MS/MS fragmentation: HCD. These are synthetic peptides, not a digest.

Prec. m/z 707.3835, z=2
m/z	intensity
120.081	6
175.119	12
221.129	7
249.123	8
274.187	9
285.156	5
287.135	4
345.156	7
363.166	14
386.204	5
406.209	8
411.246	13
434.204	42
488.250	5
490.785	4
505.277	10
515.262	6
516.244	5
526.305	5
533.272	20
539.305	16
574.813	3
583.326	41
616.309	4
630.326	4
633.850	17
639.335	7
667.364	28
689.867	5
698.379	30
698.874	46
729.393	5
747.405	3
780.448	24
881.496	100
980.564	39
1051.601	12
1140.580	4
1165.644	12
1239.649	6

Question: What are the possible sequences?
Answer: FTNAVTLQQHVR (very strong)

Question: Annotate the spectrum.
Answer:
* 881.496 = y7+
* 698.874 = precursor-NH3++
* 434.204 = b4+
* 583.326 = y10++
* 980.564 = y8+
* 698.379 = precursor-H2O++
* 667.364 = y5+
* 780.448 = y6+
* 533.272 = b5+
* 633.850 = y11++
* 539.305 = y4+
* 363.166 = b3+
* 411.246 = y3+
* 1051.601 = y9+
* 175.119 = y1+
* 1165.644 = y10+
* 505.277 = a5+
* 274.187 = y2+
* 249.123 = b2+
* 406.209 = a4+
* 221.129 = a2+
* 345.156 = b3-H2O+
* 1239.649 = b11+
* 120.081 = Imm-F
* 515.262 = b5-H2O+
* 516.244 = b5-NH3+
* 526.305 = y9++
* 386.204 = internal TNAV
* 729.393 = b7-H2O+
* 285.156 = internal NAV
* 1140.580 = b10+
* 490.785 = y8++
* 616.309 = b6-H2O+
* 287.135 = internal TNA
* 574.813 = y10-NH3++
* 747.405 = b7+

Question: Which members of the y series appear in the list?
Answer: y1, y2, y3, y4, y5, y6, y7, y8, y9, y10 and y11.